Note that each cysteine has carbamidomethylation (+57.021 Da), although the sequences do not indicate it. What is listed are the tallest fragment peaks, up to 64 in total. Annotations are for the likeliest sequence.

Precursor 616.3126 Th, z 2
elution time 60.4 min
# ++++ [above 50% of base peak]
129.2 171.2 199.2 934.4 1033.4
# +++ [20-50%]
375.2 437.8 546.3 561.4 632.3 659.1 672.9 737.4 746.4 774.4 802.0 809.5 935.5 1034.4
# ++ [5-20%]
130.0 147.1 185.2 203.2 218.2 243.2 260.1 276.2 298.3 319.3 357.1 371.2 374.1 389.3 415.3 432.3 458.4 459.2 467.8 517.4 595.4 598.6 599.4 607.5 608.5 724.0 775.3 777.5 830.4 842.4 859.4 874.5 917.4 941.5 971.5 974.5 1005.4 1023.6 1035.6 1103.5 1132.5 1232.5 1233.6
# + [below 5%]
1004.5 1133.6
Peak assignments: 129.2 [y_1-H2O]; 147.1 [y_1]; 171.2 [a_2]; 199.2 [b_2]; 260.1 [y_2-H2O]; 298.3 [b_3]; 357.1 [y_3-H2O]; 375.2 [y_3]; 467.8 [y_8++]; 517.4 [y_9++]; 546.3 [y_5]; 607.5 [precursor-H2O++]; 774.4 [y_7]; 775.3 [y_7 M+1]; 917.4 [y_8-NH3]; 934.4 [y_8]; 935.5 [y_8 M+1]; 1033.4 [y_9]; 1034.4 [y_9 M+1]; 1132.5 [y_10]; 1133.6 [y_10 M+1]
Proposed peptide: VVVCDLGNPMK, probability 99%
Modified residues: only the fixed ones; Chemical formula: C52H90N14O16S2; Monoisotopic mass: 1230.6101 Da; Precursor mass error: +0.5 ppm; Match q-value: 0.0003; Protein match: Integrin alpha V (itgav, Q3LTM3); Protein's organism: Danio rerio; Observed mass: 1230.611 Da; Residues the ladder does not order: D5-L6, G7-N8, P9-M10

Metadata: The biological material was derived from Danio rerio. The study characterises extracellular vesicles (exosomes) in zebrafish using CD63-pHluorin as a marker. EVs from cultured zebrafish fibroblasts were profiled first. Then EVs from dissociated 3 dpf embryos expressing CD63-pHluorin in the yolk syncytial layer were enriched by GFP-trap and compared with a background pull-down from non-expressing control embryos. Embryos dissociated with collagenase I; exosomes isolated from supernatant by ultracentrifugation; GFP-trap enrichment; nanoLC C18 100 min gradient on Orbitrap Fusion, HCD with ion trap MS2. The sample: material: extracellular vesicles. Proteolytic enzyme: trypsin. Run on LTQ Orbitrap, fragmented with HCD. Fragments were measured at unit resolution, so match them within 0.5 m/z.